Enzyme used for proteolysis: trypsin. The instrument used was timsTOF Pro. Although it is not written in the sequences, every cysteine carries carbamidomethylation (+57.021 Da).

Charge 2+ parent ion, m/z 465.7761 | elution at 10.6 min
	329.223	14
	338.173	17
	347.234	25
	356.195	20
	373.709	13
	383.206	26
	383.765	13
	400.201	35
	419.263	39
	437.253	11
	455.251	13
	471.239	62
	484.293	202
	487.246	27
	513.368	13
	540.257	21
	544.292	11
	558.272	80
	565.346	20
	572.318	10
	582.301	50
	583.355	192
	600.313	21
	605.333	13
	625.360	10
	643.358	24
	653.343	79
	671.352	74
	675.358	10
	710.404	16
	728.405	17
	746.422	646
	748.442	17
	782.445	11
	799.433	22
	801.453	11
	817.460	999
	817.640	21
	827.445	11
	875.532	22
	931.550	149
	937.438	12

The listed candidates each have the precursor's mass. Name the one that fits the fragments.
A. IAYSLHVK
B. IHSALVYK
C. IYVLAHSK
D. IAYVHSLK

Candidate D. b and y ion matches: 4 for A, 1 for B, 1 for C and 7 for D.

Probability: 99%
Peak identities: 329.223 y3-H2O | 347.234 y3 | 373.709 y6++ | 400.201 internal-YVH | 437.253 internal-VHSL | 471.239 internal-AYVH | 484.293 y4 | 565.346 y5-H2O | 583.355 y5 | 643.358 a6 | 653.343 b6-H2O | 671.352 b6 | 728.405 y6-H2O | 746.422 y6 | 799.433 y7-H2O | 817.460 y7